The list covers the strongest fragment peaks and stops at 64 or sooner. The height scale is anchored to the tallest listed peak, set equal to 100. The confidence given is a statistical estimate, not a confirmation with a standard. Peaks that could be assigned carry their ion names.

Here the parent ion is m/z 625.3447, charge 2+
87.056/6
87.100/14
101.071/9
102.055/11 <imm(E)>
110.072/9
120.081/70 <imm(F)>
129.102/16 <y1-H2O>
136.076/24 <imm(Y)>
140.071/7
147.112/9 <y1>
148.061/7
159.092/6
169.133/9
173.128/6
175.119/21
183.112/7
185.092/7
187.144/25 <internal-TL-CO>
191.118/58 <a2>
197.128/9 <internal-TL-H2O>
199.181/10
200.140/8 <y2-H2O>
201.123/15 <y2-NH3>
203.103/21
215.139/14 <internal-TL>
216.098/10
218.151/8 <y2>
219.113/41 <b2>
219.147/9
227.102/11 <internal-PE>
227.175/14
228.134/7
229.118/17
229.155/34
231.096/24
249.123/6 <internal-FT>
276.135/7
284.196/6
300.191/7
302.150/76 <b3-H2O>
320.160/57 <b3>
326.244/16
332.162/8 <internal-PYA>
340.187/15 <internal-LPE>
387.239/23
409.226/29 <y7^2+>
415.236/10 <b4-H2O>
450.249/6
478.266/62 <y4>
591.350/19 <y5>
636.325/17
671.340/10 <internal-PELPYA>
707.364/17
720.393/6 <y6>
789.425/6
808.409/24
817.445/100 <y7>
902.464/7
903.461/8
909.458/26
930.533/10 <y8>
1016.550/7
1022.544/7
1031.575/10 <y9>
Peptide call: AFTLPELPYAK
Probability: 99%
Elemental formula: C61H92N12O16
Calculated monoisotopic mass: 1248.6754 Da
Precursor error: -0.5 ppm
Cleavages seen: 8 of 10
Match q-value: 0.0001
Neutral mass: 1248.675 Da
Order not fixed by the main ion series: A1-F2, P8-Y9

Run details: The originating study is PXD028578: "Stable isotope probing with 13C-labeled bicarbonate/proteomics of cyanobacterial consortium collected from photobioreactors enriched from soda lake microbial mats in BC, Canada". Sample conditions: organism: cyanobacterial consortium (Candidatus Phormidium alkaliphilum with heterotrophic bacteria); material: cell pellet; treatment: 13C-bicarbonate (2% 13C); setting: stirred photobioreactor, 16:8 h light:dark. Proteins were proteolysed with trypsin. The mass spectrometer used was Q Exactive, with HCD as the fragmentation method.